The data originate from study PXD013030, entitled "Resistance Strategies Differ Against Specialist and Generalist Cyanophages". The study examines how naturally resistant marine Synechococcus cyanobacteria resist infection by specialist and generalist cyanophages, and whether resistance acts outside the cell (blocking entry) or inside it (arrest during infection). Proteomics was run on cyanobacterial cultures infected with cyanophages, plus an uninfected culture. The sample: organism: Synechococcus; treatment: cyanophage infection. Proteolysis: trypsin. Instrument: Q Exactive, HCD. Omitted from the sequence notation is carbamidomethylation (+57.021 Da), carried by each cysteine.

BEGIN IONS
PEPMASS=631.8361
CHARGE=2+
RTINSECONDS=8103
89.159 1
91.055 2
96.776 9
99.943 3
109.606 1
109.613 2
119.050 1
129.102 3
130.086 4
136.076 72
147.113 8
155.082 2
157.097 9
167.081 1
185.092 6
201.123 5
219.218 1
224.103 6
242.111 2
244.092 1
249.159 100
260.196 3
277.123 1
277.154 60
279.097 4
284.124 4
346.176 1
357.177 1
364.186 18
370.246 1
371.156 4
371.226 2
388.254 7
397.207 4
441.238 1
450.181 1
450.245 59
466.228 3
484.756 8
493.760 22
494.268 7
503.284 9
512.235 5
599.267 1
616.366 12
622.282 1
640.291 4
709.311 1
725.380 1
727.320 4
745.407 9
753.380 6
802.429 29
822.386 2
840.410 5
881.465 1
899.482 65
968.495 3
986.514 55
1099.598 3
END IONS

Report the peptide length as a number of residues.
A total of 11 residues.

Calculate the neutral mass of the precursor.
1261.658 Da, the result of (m/z minus 1.00728) times 2.

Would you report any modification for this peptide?
Negative.

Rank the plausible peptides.
YLSPGELDQIK [almost certain]

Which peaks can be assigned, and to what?
m/z 129.102: y1-18
m/z 130.086: y1-17
m/z 136.076: imm Y
m/z 147.113: y1
m/z 155.082: PG internal
m/z 157.097: SP-28 internal
m/z 167.081: SP-18 internal
m/z 185.092: SP internal
m/z 201.123: LS internal
m/z 224.103: SPG-18 internal
m/z 242.111: SPG internal
m/z 244.092: DQ internal
m/z 249.159: a2
m/z 260.196: y2
m/z 277.154: b2
m/z 284.124: PGE internal
m/z 346.176: b3-18
m/z 357.177: LDQ internal
m/z 364.186: b3
m/z 370.246: y3-18
m/z 371.156: SPGE internal
m/z 371.226: y3-17
m/z 388.254: y3
m/z 397.207: PGEL internal
m/z 441.238: y8-18^2
m/z 450.245: y8^2
m/z 484.756: y9-18^2
m/z 493.760: y9^2
m/z 503.284: y4
m/z 512.235: PGELD internal
m/z 616.366: y5
m/z 640.291: PGELDQ internal
m/z 745.407: y6
m/z 802.429: y7
m/z 881.465: y8-18
m/z 899.482: y8
m/z 968.495: y9-18
m/z 986.514: y9
m/z 1099.598: y10

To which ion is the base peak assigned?
Peak at m/z 249.159, assigned a2: the first 2 residues (YL), charge 1+, minus CO.

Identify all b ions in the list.
b2 and b3.